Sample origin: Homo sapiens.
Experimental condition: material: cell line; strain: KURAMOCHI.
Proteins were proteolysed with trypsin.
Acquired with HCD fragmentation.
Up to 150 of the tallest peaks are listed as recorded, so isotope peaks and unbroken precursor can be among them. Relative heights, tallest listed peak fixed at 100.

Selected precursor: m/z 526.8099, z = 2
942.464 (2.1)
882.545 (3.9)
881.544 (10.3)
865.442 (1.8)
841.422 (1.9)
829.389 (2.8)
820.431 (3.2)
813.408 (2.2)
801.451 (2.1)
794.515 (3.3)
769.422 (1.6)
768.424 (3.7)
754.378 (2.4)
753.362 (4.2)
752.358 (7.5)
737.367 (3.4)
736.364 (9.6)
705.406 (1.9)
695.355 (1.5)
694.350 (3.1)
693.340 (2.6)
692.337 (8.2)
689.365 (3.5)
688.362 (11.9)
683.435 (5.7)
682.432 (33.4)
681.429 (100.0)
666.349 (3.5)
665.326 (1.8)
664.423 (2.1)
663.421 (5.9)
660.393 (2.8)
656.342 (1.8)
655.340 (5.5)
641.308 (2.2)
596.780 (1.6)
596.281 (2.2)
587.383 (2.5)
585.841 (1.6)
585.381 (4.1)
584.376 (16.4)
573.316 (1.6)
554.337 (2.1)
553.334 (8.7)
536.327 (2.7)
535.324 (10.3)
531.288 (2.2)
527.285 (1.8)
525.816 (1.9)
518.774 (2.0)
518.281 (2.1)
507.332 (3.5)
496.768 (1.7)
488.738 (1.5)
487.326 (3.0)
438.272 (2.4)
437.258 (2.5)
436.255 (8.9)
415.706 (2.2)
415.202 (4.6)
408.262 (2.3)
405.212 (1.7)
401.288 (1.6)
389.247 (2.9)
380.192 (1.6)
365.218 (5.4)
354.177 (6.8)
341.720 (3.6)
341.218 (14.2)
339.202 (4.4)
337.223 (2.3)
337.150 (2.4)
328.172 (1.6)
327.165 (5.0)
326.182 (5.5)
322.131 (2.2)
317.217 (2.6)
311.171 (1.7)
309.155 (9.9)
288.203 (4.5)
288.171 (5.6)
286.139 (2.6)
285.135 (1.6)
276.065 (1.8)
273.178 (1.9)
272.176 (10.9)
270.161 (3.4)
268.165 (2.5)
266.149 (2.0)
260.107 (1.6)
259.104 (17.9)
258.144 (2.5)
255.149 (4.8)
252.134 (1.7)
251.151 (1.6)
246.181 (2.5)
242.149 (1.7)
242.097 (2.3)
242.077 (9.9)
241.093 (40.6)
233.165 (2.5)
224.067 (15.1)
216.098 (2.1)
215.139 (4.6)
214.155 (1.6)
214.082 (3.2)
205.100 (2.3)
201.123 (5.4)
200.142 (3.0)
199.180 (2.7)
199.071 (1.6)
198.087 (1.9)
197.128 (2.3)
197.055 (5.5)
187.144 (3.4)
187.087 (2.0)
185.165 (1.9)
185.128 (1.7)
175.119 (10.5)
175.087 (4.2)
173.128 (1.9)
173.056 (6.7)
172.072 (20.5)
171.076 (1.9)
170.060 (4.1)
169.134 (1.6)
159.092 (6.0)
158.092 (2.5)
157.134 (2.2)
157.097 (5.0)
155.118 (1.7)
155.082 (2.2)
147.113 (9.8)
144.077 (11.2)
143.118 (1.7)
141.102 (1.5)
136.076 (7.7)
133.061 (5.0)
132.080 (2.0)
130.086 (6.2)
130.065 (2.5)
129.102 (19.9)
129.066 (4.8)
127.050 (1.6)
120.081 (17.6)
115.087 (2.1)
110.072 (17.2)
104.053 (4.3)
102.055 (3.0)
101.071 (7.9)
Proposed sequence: [Carbamyl]-QSLPPGLAVK
Match confidence: 99%
Other possibilities: none
Modifications: carbamylation on the N-terminus
Formula: C47H81N13O14
Monoisotopic mass: 1051.6026 Da
Precursor mass error: +2.5 ppm
Explained intensity: 51%
Bond coverage: 8 of 9
Protein match: Large ribosomal subunit protein eL38 (RPL38, P63173)
Organism: Homo sapiens
Neutral mass: 1051.605 Da
Stretches of unproven order: G6-L7
Fragment matches: y7+ (681.429), b2-H2O+ (241.093), y7+ iso1 (682.432), b1+ (172.072), y1-H2O+ (129.102), b2+ (259.104), y6+ (584.376), y7++ (341.218), a1+ (144.077), y9+ (881.544), internal PPGLAV (535.324), b2-NH3+ (242.077), y1+ (147.113), internal PPGLA (436.255), Q immonium (101.071), b3-H2O+ (354.177), y1-NH3+ (130.086), y7+ iso2 (683.435), internal SL (201.123), internal LPPG (365.218), internal PGLA (339.202), y6+ iso1 (585.381), y9+ iso1 (882.545), y7++ iso1 (341.720), y8+ (794.515), y5+ (487.326), y8-NH3++ (389.247), internal PPGLAV iso1 (536.327), y3+ (317.217), internal PGL (268.165), y2+ (246.181), internal PPGLA iso1 (437.258), internal PGLAV (438.272), b2-H2O+ iso1 (242.097), internal PG (155.082), internal LA-CO (157.134), internal SL-CO (173.128), internal PPG (252.134), internal LA (185.128), internal GLA (242.149), b2+ iso1 (260.107)